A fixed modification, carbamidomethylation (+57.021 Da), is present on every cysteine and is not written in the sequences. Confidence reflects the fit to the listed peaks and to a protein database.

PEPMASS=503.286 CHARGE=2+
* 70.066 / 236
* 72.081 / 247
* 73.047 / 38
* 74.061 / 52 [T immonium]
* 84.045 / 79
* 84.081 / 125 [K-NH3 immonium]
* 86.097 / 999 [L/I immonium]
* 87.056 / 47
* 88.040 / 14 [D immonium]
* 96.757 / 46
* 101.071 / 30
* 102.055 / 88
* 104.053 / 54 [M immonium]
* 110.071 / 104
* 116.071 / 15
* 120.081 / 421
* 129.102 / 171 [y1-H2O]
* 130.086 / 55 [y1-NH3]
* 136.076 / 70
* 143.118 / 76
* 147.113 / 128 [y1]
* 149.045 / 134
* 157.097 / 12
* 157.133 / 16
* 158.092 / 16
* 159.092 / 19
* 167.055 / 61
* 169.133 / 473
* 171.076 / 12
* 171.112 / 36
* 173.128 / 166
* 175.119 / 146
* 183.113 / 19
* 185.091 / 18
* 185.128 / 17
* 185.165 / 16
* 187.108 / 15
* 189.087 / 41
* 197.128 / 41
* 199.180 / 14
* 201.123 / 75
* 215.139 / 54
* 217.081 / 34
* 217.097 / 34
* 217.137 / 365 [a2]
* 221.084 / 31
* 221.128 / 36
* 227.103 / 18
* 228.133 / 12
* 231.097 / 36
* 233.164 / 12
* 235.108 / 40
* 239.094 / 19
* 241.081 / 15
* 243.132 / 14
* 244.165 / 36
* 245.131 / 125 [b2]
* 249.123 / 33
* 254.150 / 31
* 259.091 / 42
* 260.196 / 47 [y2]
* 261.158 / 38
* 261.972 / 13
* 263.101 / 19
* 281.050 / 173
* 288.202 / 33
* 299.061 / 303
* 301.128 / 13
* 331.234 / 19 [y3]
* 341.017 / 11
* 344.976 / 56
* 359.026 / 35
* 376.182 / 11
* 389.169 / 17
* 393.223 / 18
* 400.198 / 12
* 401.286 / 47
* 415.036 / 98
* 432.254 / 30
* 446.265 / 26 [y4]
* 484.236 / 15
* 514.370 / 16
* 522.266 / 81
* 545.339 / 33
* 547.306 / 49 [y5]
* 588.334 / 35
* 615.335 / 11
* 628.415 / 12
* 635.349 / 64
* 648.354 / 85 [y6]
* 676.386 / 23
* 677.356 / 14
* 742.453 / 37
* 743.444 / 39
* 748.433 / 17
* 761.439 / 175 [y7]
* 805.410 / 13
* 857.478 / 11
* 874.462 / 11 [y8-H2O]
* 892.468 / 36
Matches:
1. LMLTTDALK | 0.99
Calculated mass: 1004.5576 Da; Share of listed intensity explained: 35%; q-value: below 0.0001; Measured neutral mass: 1004.557 Da; Order not fixed by the main ion series: L1-M2

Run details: The sample was obtained from Trichoplax sp. H2. The proteins were cleaved with trypsin. Spectra were acquired by HCD fragmentation; the instrument was Q Exactive.